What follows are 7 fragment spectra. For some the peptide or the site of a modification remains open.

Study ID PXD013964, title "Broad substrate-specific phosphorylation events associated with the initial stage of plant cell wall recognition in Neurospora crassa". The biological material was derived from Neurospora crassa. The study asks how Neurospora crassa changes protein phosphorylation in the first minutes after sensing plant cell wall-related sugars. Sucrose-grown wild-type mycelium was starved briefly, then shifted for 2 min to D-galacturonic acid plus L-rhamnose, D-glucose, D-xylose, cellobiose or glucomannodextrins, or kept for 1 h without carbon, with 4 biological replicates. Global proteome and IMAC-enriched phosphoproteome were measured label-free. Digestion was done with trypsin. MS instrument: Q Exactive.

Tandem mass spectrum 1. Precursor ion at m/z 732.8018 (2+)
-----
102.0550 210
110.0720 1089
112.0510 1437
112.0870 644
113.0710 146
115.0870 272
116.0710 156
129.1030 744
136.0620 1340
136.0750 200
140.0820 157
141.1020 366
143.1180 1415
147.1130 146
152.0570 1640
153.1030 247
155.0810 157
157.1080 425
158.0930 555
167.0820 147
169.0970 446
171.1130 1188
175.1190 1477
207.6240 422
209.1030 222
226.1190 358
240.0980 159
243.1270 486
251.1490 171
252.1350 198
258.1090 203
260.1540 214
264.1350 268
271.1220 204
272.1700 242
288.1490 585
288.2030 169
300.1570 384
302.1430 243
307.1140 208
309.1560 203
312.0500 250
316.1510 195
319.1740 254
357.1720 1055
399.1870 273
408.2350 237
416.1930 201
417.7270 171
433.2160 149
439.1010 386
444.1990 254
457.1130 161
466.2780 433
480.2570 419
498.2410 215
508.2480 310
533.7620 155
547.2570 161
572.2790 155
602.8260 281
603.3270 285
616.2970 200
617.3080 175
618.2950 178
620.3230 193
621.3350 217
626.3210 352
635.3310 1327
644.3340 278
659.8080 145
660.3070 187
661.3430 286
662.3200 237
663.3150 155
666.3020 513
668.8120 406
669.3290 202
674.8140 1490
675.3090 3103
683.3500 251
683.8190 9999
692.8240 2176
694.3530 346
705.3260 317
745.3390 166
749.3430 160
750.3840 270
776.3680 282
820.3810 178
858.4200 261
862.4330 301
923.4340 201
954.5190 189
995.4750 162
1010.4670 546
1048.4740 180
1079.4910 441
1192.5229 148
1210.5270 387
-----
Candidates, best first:
#1 RMS[Phospho]SFASANNGSR - 98%
Modifications: phosphorylation on S3
Precursor mass error: -5.9 ppm
Explained intensity: 37%
Backbone bonds with an ion: 10 of 12
Matched peaks: 112.09 Imm-R-NH3 | 157.11 y1-H2O+ | 158.09 y1-NH3+ | 175.12 y1+ | 260.15 a2+ | 271.12 b2-NH3+ | 288.15 b2+ | 302.14 y3-NH3+ | 319.17 y3+ | 357.17 b3-H3PO4+ | 416.19 y4-NH3+ | 433.22 y4+ | 444.20 b4-H3PO4+ | 547.26 y5+ | 618.30 y6+ | 683.82 precursor-H3PO4++ | 705.33 y7+ | 749.34 b7-H3PO4+ | 776.37 y8+ | 820.38 b8-H3PO4+ | 923.43 y9+ | 1010.47 y10+ | 1079.49 y11-H3PO4+ | 1192.52 b12-H3PO4+ | 1210.53 y12-H3PO4+

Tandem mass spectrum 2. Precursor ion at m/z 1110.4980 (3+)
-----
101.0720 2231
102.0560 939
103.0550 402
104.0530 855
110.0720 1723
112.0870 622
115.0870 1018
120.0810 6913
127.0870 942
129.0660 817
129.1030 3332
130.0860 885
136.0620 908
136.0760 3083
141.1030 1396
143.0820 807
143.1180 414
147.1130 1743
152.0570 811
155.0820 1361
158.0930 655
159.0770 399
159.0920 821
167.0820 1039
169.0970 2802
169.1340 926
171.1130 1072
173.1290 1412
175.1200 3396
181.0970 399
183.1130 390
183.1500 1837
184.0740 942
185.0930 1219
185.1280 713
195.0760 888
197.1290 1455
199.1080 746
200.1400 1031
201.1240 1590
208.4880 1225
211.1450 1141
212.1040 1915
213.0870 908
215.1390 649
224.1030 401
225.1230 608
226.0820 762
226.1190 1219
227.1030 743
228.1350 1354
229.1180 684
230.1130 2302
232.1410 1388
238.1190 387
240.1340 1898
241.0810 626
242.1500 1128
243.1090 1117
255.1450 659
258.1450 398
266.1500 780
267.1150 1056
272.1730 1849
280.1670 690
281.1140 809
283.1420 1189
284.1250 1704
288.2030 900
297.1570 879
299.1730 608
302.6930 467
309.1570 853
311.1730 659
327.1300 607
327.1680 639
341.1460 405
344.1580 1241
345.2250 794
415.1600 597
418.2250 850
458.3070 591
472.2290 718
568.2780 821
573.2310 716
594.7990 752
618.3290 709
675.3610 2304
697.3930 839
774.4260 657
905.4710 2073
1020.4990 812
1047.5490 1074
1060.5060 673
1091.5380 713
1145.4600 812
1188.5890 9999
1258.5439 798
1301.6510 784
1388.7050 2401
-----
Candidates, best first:
#1 GPPT[Phospho]HDENGEEIQTQNISIPADMVGC[Carbamidomethyl]IIGR with an M+1 precursor - 75%
#2 GPPTHDENGEEIQT[Phospho]QN[Deamidated]ISIPADMVGC[Carbamidomethyl]IIGR - 10%
Matched peaks, taking the likeliest candidate: 101.07 Imm-Q | 102.06 Imm-E | 104.05 Imm-M | 110.07 Imm-H | 112.09 Imm-R-NH3 | 127.09 a2+ | 155.08 b2+ | 158.09 y1-NH3+ | 175.12 y1+ | 232.14 y2+ | 284.13 int PAD | 344.16 int TQN | 345.23 y3+ | 458.31 y4+ | 472.23 b5-H3PO4+ | 573.23 b11-H3PO4++ | 594.80 y11++ | 675.36 y6+ | 774.43 y7+ | 905.47 y8+ | 1020.50 y9+ | 1091.54 y10+ | 1145.46 b11-H3PO4+ | 1188.59 y11+ | 1258.54 b12-H3PO4+ | 1388.71 y13+

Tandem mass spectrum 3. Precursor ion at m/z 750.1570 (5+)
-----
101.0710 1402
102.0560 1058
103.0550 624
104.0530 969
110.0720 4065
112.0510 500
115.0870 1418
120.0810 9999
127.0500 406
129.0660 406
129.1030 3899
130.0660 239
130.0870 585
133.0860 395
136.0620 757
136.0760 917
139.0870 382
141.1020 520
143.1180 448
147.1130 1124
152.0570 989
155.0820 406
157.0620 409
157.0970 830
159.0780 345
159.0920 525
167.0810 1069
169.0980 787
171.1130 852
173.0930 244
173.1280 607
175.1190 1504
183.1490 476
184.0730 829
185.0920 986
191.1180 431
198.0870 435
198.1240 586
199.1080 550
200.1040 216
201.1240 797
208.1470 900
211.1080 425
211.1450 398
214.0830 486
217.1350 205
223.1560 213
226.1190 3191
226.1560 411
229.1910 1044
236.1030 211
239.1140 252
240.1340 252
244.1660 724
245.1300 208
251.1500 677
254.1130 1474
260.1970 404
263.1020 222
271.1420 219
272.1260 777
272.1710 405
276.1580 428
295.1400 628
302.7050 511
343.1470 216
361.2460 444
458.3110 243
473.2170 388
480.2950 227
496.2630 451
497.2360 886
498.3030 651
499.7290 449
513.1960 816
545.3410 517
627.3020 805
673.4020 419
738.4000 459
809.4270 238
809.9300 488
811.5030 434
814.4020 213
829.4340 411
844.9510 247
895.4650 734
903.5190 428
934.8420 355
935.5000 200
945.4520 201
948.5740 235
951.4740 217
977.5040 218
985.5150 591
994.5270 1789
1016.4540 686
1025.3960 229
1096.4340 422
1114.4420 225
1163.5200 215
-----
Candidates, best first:
#1 VRGNS[Phospho]MSSGSAFPSSPQPTTASNSPFHHTLVHTIK with an M+2 precursor - 65%
#2 VRGNSMS[Phospho]SGSAFPSSPQPTTASNSPFHHTLVHTIK with an M+2 precursor - 10%
#3 VRGNSMSS[Phospho]GSAFPSSPQPTTASNSPFHHTLVHTIK with an M+2 precursor - 10%
Localization is not certain.
Matched peaks, taking the likeliest candidate: 101.07 Imm-Q | 104.05 Imm-M | 110.07 Imm-H | 120.08 b2-NH3++ | 129.10 y1-H2O+ | 130.09 y1-NH3+ | 147.11 y1+ | 254.11 int PSS-H2O | 260.20 y2+ | 272.13 int PSS | 361.25 y3+ | 473.22 b10-H3PO4++ | 480.30 y4-H2O+ | 496.26 b5-H3PO4+ | 497.24 int PSSPQ | 498.30 y4+ | 513.20 b10-H2O++ | 627.30 b6-H3PO4+ | 738.40 y20+++ | 809.43 y14++ | 809.93 y14++ 13C | 811.50 y7+ | 844.95 y15++ | 895.47 y16++ | 948.57 y8+ | 985.52 y18-H2O++ | 994.53 y18++ | 1016.45 b11-H3PO4+ | 1025.40 b10-H2O+ | 1096.43 b11-H2O+ | 1114.44 b11+ | 1163.52 b12-H3PO4+

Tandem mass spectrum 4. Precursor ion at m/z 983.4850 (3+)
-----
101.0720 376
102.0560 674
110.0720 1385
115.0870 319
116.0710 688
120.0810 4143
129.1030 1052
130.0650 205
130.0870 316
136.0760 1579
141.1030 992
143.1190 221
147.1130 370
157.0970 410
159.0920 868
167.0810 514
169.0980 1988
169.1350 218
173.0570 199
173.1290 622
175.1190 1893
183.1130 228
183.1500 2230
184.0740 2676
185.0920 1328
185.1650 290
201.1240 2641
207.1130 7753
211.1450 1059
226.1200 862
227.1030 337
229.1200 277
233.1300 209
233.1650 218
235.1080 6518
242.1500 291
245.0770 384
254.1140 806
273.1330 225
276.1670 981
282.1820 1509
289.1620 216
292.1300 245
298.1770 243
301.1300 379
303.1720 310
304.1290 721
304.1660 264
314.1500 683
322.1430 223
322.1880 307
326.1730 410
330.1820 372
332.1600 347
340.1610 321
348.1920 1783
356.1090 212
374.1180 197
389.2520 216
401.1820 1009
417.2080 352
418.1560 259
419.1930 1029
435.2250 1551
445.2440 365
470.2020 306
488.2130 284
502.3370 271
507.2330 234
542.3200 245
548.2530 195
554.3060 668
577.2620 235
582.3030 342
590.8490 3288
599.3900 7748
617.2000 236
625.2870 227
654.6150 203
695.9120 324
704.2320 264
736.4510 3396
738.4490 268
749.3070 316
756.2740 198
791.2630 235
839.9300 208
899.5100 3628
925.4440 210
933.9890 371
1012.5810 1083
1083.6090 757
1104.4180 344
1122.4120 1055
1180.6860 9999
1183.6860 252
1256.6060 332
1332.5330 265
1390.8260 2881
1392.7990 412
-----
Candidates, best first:
#1 SFISPSFSSAGDEEDPIPAIYHPLITR with an M+2 precursor - 99%
Modifications: none
Explained intensity: 78%
Backbone bonds with an ion: 13 of 26
Matched peaks: 102.06 Imm-E | 110.07 Imm-H | 120.08 Imm-F | 136.08 Imm-Y | 141.10 int PA-CO | 157.10 int SP-CO | 167.08 int SP-H2O | 169.10 int PA | 173.06 int GD | 173.13 int IS-CO | 175.12 y1+ | 183.11 int IS-H2O | 183.15 int PI-CO | 185.09 int SP | 201.12 int IS | 207.11 a2+ | 211.15 int PI | 235.11 b2+ | 245.08 int DE | 273.13 int YH-CO | 276.17 y2+ | 282.18 int IPA | 298.18 int ISP | 301.13 int YH | 304.13 int SFS-H2O | 314.15 int PSF-H2O | 322.14 int SFS | 326.17 int DPI | 330.18 b3-H2O+ | 332.16 int PSF | 348.19 b3+ | 356.11 int DEE-H2O | 374.12 int DEE | 389.25 y3+ | 419.19 int SPSF | 435.23 b4+ | 445.24 int FISP | 502.34 y4+ | 542.32 y9++ | 577.26 int PSFSSA | 582.30 int PAIYH | 590.85 y10++ | 599.39 y5+ | 695.91 y12++ | 736.45 y6+ | 899.51 y7+ | 1180.69 y10+ | 1390.83 y12+

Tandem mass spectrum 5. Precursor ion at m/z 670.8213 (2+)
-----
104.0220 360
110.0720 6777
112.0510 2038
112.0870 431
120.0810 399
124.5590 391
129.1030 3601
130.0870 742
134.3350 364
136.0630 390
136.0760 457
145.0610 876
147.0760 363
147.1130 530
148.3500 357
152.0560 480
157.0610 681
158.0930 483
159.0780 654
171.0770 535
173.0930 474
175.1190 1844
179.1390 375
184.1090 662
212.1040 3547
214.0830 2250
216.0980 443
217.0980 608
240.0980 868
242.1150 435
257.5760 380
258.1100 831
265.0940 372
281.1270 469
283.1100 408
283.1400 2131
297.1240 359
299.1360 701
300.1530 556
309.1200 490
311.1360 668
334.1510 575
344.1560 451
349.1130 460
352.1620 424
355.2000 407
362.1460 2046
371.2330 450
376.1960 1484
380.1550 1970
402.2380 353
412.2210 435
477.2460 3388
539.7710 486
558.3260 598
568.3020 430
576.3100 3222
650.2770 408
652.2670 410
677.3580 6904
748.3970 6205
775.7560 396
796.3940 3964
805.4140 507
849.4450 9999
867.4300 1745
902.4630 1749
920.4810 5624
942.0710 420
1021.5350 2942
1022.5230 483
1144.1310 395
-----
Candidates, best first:
#1 GSSSTATATVTGGSR with an M+1 precursor - 99%
Modifications: none
Explained intensity: 49%
Backbone bonds with an ion: 10 of 14
Matched peaks: 112.09 Imm-R-NH3 | 145.06 b2+ | 158.09 y1-NH3+ | 159.08 int TG | 173.09 int TA | 175.12 y1+ | 214.08 b3-H2O+ | 216.10 int TGG | 376.20 y4+ | 477.25 y5+ | 576.31 y6+ | 677.36 y7+ | 748.40 y8+ | 849.45 y9+ | 902.46 y10-H2O+ | 920.48 y10+ | 1021.54 y11+

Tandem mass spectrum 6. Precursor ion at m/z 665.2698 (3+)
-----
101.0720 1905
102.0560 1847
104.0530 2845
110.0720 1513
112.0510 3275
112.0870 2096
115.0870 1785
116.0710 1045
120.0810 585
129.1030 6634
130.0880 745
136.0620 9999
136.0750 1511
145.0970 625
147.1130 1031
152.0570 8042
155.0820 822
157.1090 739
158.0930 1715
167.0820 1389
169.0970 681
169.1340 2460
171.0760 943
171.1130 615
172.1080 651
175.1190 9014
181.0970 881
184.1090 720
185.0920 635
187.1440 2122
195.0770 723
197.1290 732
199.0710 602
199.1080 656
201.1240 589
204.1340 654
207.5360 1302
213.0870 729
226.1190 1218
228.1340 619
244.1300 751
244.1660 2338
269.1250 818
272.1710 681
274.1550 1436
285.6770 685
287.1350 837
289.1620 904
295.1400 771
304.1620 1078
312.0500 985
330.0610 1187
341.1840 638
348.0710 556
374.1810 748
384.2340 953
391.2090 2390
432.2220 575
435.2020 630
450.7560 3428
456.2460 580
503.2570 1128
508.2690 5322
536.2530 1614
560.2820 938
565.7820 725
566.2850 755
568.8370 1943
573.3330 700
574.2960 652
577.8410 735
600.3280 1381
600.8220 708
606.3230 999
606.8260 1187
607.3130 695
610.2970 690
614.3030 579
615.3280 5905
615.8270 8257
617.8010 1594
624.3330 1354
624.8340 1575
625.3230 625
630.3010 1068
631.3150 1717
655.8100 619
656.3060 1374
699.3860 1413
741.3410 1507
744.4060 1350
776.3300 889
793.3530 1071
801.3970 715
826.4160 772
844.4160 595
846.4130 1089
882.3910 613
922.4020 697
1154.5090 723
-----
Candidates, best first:
#1 MPSRGTEMT[Phospho]EQETMER with an M+1 precursor - 65%
#2 MPSRGT[Phospho]EMTEQETMER with an M+1 precursor - 15%
#3 MPS[Phospho]RGTEMTEQETMER with an M+1 precursor - 15%
Localization is not certain.
Matched peaks, taking the likeliest candidate: 101.07 Imm-Q | 102.06 Imm-E | 104.05 Imm-M | 112.09 Imm-R-NH3 | 157.11 y1-H2O+ | 158.09 y1-NH3+ | 175.12 y1+ | 287.14 y2-NH3+ | 304.16 y2+ | 435.20 y3+ | 536.25 y4+ | 630.30 b6+ | 741.34 b7-H2O+ | 776.33 y6-NH3+ | 793.35 y6+ | 882.39 y15-H3PO4++ | 922.40 y7+

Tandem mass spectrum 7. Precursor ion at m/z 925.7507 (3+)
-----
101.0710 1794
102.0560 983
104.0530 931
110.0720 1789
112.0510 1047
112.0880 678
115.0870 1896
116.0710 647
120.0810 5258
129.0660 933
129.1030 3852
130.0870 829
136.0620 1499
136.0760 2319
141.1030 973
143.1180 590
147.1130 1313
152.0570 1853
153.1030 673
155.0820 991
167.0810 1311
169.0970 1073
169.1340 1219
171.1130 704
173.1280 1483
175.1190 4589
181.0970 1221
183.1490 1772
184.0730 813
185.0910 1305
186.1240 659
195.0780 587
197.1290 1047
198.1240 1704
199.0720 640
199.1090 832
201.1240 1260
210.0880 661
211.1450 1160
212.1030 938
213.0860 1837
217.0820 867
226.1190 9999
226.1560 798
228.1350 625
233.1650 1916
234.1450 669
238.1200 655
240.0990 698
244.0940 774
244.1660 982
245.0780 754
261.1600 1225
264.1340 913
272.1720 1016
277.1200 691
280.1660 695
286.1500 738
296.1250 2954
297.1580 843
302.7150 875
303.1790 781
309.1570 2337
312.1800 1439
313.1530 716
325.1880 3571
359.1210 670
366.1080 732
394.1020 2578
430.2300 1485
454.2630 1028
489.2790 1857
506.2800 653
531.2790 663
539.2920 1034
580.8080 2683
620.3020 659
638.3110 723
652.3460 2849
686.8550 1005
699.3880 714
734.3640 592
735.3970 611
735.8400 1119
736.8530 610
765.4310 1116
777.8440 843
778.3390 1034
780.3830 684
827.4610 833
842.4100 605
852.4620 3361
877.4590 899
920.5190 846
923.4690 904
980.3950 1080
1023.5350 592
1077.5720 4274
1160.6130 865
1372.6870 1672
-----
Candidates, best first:
#1 LFETDENMPQVPDT[Phospho]PQSIYSVQR with an M+1 precursor - 98%
Modifications: phosphorylation on T14
Explained intensity: 38%
Backbone bonds with an ion: 10 of 22
Matched peaks: 101.07 Imm-Q | 102.06 Imm-E | 104.05 Imm-M | 112.09 Imm-R-NH3 | 120.08 Imm-F | 136.08 Imm-Y | 175.12 y1+ | 233.17 a2+ | 261.16 b2+ | 286.15 y2-NH3+ | 303.18 y2+ | 313.15 int PQS | 325.19 int PQV | 359.12 int DEN | 394.10 int PDT[Phospho] | 489.28 y4+ | 539.29 y9++ | 580.81 y10-H3PO4++ | 652.35 y5+ | 686.86 y12-H3PO4++ | 735.84 y12++ | 765.43 y6+ | 852.46 y7+ | 980.40 b8+ | 1077.57 y9+ | 1160.61 y10-H3PO4+ | 1372.69 y12-H3PO4+